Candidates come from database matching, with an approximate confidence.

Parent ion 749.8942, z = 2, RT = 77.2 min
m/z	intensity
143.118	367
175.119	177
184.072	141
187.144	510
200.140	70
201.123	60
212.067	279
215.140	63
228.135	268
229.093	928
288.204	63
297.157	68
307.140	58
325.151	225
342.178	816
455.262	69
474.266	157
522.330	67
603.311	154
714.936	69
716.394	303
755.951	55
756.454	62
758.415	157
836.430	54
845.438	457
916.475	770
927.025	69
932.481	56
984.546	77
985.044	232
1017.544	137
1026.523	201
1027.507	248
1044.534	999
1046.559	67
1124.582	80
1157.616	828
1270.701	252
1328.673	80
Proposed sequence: NNLLQAELEE[Carbamidomethyl]LR, favoured
Peak labels:
143.118	367	unassigned
175.119	177	y1+
184.072	141	unassigned
187.144	510	unassigned
200.140	70	int NL-CO
201.123	60	unassigned
212.067	279	b2-NH3+
215.140	63	unassigned
228.135	268	int NL
229.093	928	b2+
288.204	63	y2+
297.157	68	unassigned
307.140	58	unassigned
325.151	225	b3-NH3+
342.178	816	b3+
455.262	69	b4+
474.266	157	y3+
522.330	67	unassigned
603.311	154	y4+
714.936	69	unassigned
716.394	303	y5+
755.951	55	unassigned
756.454	62	unassigned
758.415	157	unassigned
836.430	54	unassigned
845.438	457	y6+
916.475	770	y7+
927.025	69	unassigned
932.481	56	unassigned
984.546	77	unassigned
985.044	232	unassigned
1017.544	137	unassigned
1026.523	201	y8-H2O+
1027.507	248	y8-NH3+
1044.534	999	y8+
1046.559	67	unassigned
1124.582	80	unassigned
1157.616	828	y9+
1270.701	252	y10+
1328.673	80	unassigned

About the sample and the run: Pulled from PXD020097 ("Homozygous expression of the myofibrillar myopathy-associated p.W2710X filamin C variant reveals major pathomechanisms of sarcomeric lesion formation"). Sample organism: Mus musculus. Experimental condition: material: soleus muscle fiber sarcoplasm, laser-microdissected; extract: tryptic digest. Cleavage enzyme: trypsin. Note that the instrument was Q Exactive.